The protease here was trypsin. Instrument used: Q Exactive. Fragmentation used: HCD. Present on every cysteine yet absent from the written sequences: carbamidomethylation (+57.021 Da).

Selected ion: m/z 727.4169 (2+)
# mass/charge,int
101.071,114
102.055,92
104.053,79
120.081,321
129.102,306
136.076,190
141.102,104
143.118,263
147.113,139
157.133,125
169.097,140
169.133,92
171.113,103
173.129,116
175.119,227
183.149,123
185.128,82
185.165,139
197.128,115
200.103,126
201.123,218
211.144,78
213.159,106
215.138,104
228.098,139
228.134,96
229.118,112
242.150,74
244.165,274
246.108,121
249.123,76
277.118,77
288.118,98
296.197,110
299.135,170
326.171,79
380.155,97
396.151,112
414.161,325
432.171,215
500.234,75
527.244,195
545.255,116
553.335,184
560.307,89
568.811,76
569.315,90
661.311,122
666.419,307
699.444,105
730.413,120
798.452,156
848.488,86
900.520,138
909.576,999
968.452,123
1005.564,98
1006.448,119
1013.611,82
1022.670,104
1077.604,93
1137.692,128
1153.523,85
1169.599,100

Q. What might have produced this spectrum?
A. SGTADLPITLQIPK, 99%

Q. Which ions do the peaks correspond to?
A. 101.071 = Q immonium, 129.102 = y1-18, 147.113 = y1, 228.098 = b3-18, 244.165 = y2, 246.108 = b3, 288.118 = internal TAD, 299.135 = b4-18, 326.171 = internal DLP, 414.161 = b5-18, 432.171 = b5, 527.244 = b6-18, 545.255 = b6, 553.335 = internal PITLQ, 666.419 = internal PITLQI, 699.444 = y6, 909.576 = y8, 1022.670 = y9, 1137.692 = y10

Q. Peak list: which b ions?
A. b3, b5 and b6.

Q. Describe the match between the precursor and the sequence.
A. The error is +0.3 ppm relative to the theoretical m/z of 727.4167.

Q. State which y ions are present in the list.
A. y1, y2, y6, y8, y9 and y10.

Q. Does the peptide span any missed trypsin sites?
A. No missed cleavages.